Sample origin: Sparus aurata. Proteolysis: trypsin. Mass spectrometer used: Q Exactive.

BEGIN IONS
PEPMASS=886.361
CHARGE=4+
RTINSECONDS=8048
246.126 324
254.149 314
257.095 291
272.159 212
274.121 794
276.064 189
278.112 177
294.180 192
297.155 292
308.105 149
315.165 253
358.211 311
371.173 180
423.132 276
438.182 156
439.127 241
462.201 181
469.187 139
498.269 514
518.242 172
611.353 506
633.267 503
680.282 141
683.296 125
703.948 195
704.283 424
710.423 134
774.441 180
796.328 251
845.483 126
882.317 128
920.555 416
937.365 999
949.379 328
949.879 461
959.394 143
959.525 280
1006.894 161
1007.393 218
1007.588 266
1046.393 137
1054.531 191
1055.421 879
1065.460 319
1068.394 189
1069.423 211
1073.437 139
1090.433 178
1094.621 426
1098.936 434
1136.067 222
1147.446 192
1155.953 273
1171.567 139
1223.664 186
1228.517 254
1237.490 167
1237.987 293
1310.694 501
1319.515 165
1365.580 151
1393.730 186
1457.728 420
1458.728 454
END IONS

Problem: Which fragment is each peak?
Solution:
a2	246.126
b2	274.121
int. PIF	358.211
b3	371.173
int. FC(cam)D	423.132
y3	438.182
int. C(cam)DY	439.127
y8(2+)	469.187
int. C(cam)PIF	518.242
int. PIFC(cam)D	633.267
y6	680.282
y11(2+)	683.296
y17(3+)	703.948
y17(3+)+i	704.283
int. PIFC(cam)DY	796.328
y8	937.365
y15(2+)	949.379
y15(2+)+i	949.879
y16(2+)	1006.894
y16(2+)+i	1007.393
y17(2+)	1055.421
y9	1065.460
y26(3+)	1090.433
y18(2+)	1098.936
y19-NH3(2+)	1147.446
y19(2+)	1155.953
y10	1228.517
y20(2+)	1237.490
y20(2+)+i	1237.987
y11	1365.580

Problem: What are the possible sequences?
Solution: LC(cam)PIFC(cam)DYYNSPDGC(cam)EWHYKPC(cam)GANC(cam)MK
Match confidence: high, 99%

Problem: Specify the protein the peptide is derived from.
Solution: VWFD domain-containing protein (A0A671UB16), residues 1035 to 1062; it is shared, with other genes numbering 1.

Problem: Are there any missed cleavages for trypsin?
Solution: No missed sites.

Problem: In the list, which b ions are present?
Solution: b2 and b3.